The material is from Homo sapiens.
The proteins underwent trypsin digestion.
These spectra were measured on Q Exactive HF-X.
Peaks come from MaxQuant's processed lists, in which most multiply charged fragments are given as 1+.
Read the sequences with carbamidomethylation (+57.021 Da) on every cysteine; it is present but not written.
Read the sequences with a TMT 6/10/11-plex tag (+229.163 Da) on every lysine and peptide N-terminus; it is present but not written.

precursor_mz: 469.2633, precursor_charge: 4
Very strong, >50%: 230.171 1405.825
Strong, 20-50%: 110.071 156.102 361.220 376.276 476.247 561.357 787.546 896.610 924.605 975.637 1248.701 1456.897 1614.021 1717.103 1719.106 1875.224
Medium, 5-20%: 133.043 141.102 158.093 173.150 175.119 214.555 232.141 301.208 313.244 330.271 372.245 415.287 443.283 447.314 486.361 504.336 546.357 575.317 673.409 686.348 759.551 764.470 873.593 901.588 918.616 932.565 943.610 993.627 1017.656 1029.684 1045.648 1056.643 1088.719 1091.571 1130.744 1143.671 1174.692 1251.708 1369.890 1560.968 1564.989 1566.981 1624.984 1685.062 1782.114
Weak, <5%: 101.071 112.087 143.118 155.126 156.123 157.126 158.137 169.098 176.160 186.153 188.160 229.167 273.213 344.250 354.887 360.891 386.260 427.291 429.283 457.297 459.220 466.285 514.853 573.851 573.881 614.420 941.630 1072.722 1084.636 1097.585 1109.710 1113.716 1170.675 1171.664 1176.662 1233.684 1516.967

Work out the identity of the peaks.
[(101.071, "immonium Q"), (110.071, "immonium H"), (112.087, "immonium R-NH3"), (133.043, "immonium C(cam)"), (158.093, "y1-NH3"), (175.119, "y1"), (230.171, "intact tag"), (361.220, "y3"), (459.220, "y4-NH3"), (476.247, "y4"), (575.317, "y5"), (686.348, "y6-NH3"), (759.551, "a3"), (787.546, "b3"), (896.610, "a4"), (924.605, "b4"), (1056.643, "a5"), (1084.636, "b5"), (1143.671, "a6"), (1171.664, "b6")]

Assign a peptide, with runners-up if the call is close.
LSKHCSQVDSVR (near certain)

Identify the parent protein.
Src substrate cortactin (CTTN, Q14247), residues 108 to 119.

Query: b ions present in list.
b3, b4, b5 and b6.

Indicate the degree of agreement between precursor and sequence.
m/z calculated: 469.2634. Resulting error: -0.2 ppm.